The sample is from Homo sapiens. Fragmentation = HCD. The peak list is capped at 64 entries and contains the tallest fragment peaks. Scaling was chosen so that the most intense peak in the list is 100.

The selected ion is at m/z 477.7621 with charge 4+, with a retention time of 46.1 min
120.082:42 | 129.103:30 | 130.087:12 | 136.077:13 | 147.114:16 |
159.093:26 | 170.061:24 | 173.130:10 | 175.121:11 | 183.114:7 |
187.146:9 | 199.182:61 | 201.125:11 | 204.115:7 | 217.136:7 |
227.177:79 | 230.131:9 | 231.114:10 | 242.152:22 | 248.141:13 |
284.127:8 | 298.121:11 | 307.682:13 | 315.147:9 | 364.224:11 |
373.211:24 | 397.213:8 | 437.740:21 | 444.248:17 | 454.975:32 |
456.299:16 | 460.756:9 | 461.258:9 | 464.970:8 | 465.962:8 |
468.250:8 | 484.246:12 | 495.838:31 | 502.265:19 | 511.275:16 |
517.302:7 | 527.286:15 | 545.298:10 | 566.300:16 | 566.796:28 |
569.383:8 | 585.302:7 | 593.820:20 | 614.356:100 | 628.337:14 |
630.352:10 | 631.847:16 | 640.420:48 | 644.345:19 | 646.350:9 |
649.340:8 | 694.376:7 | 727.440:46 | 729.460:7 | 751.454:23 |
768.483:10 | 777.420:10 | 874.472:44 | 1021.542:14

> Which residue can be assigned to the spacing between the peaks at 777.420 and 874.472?
Observed difference: 97.052. Matching residue: proline (P). Residue mass: 97.053.

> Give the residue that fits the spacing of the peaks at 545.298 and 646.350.
The separation is 101.052, consistent with threonine (T) at residue mass 101.048.

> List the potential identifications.
KSLDTTLQFPFKEPEK, confident, 99%

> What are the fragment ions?
mz,ion
147.114,y1+
373.211,y3+
630.352,y5+
777.420,y6+
874.472,y7+
437.740,y7++
1021.542,y8+
511.275,y8++
631.847,y10++
444.248,b4+
545.298,b5+
646.350,b6+
129.103,y1-H2O+
130.087,y1-NH3+
484.246,y4-H2O+
502.265,y8-H2O++
566.796,y9-NH3++
527.286,b5-H2O+
628.337,b6-H2O+
517.302,a5+
120.082,F immonium